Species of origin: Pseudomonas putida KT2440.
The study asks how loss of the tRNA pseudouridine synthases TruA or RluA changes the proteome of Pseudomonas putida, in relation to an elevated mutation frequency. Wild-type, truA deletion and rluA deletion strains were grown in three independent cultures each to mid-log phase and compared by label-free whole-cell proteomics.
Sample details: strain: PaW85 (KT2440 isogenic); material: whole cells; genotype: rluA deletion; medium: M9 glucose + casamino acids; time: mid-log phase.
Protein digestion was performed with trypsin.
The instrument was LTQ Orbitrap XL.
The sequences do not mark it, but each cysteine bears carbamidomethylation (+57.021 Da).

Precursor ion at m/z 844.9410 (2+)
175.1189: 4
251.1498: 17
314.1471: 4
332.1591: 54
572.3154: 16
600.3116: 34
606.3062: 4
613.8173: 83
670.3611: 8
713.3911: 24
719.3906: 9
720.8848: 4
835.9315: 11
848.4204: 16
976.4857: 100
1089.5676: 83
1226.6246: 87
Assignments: 175.12: y1; 251.15: internal IH; 332.16: b3-H2O; 572.32: a5; 600.31: b5; 606.31: y5; 613.82: y10++; 670.36: y11++; 713.39: b6; 719.39: y6; 720.88: y12++; 835.93: prec-H2O++; 848.42: y7; 976.49: y8; 1089.57: y9; 1226.62: y10
Hits:
- FTTIHIQELTCVAR, probability 99%
Modifications: only the fixed ones; Molecular formula: C74H121N21O22S; Share of listed intensity explained: 99%; Bonds covered: 9 of 13; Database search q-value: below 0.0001; Species: Pseudomonas putida; Residues whose order the peaks leave open: F1-T2, T10-A13